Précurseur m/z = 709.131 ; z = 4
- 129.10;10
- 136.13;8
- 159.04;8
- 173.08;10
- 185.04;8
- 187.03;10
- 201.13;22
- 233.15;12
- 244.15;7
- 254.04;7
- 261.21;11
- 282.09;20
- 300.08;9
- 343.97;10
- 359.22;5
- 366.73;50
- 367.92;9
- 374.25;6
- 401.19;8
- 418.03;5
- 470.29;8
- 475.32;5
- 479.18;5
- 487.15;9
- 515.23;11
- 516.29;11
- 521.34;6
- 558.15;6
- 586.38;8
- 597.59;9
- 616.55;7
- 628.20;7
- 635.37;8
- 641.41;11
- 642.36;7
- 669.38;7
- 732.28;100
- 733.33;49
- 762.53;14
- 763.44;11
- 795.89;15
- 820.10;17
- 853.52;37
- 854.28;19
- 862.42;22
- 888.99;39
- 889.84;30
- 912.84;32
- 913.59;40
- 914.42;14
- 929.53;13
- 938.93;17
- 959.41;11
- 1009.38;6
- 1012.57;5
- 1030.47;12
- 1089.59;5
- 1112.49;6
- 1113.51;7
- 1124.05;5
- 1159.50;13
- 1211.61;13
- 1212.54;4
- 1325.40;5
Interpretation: GNIKDLKDLDVSEYDAVIIPGGFGVAK (prob. 90%)
Bond coverage: 12 of 26 | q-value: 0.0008 | Protein's organism: Xenopus laevis | Neutral mass: 2832.495 Da
Annotation: 129.10 [y1-H2O] | 136.13 [Y immonium] | 159.04 [y3²⁺] | 201.13 [y2-NH3] | 261.21 [y5²⁺] | 300.08 [y3-NH3] | 366.73 [y8²⁺] | 374.25 [y4] | 521.34 [y5] | 635.37 [y7] | 641.41 [b6] | 732.28 [y8] | 733.33 [y8 13C] | 795.89 [b14²⁺] | 853.52 [b15²⁺] | 888.99 [b16²⁺] | 929.53 [b17-H2O²⁺] | 938.93 [b17²⁺] | 1112.49 [b10] | 1211.61 [b11] | 1212.54 [b11 13C]

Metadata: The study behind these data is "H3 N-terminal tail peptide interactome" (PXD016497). The sample was obtained from Xenopus laevis. Sample conditions: material: egg extract; extract: biotinylated H3.3 N-terminal tail peptide pull-down, streptavidin beads. The digest was prepared with trypsin. The mass spectrometer used was Orbitrap Fusion, with HCD as the fragmentation method. Low-resolution MS/MS; allow 0.5 m/z on fragment masses.